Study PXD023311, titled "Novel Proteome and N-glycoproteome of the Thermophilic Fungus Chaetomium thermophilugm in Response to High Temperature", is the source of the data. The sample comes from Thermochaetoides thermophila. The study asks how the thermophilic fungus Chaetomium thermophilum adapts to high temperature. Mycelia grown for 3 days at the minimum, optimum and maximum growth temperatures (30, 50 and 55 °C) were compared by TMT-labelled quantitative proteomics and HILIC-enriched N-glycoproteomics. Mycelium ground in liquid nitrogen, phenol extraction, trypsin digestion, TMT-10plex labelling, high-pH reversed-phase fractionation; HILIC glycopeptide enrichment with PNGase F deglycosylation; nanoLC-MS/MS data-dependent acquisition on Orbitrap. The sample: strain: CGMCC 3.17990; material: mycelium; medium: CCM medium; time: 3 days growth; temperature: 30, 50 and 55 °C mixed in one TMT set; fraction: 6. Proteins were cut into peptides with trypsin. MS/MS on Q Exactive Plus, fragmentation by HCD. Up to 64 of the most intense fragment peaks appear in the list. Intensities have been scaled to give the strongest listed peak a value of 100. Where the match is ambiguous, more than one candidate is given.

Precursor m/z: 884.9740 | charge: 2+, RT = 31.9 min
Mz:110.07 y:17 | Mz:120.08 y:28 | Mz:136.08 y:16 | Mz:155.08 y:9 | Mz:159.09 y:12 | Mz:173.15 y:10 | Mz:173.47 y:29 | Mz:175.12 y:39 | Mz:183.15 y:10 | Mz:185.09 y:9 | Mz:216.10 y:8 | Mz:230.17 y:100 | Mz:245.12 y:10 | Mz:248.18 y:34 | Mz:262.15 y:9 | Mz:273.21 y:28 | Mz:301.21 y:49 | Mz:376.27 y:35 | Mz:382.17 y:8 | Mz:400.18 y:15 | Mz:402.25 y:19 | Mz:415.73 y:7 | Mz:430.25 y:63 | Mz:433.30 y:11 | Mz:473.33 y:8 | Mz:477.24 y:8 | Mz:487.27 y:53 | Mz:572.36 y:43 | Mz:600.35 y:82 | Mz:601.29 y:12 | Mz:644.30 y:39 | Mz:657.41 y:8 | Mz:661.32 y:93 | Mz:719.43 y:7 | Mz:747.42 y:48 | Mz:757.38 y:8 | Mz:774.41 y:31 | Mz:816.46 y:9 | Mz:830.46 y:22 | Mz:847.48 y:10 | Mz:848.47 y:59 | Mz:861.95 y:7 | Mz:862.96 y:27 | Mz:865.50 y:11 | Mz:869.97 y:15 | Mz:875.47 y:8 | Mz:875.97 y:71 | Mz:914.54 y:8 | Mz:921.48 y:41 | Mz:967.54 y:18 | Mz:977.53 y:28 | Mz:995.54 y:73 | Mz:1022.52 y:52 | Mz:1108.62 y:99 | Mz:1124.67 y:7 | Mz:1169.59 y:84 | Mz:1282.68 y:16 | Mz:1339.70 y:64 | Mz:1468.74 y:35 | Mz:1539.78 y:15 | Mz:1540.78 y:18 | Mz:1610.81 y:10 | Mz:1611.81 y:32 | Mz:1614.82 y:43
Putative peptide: [TMT6plex]-AEGIFTFLPSSQSR
Certainty: almost certain
PTMs: a TMT 6/10/11-plex tag on the N-terminus; Calculated mass: 1767.9358 Da; Cleavages seen: 11 of 13; Source protein: Mitochondrial outer membrane protein porin (CTHT_0063120, G0SEB1); Observed mass: 1767.933 Da; Stretches of unproven order: P9-S10, S11-Q12
Fragment ions:
230.17 cleaved tag
1108.62 b8
661.32 y6
1169.59 y10
600.35 b4
995.54 b7
875.97 prec-H2O^2+
1339.70 y12
430.25 b2
848.47 b6
487.27 b3
1022.52 y9
301.21 b1
747.42 b5
572.36 a4
921.48 y8
644.30 y6-NH3
175.12 y1
1468.74 y13
774.41 y7
977.53 b7-H2O
273.21 a1
120.08 imm(F)
830.46 b6-H2O
402.25 a2
967.54 a7
1282.68 y11
400.18 internal PSSQ
245.12 y2-NH3
262.15 y2
185.09 internal PS
757.38 y7-NH3
477.24 y4
216.10 internal SQ
719.43 a5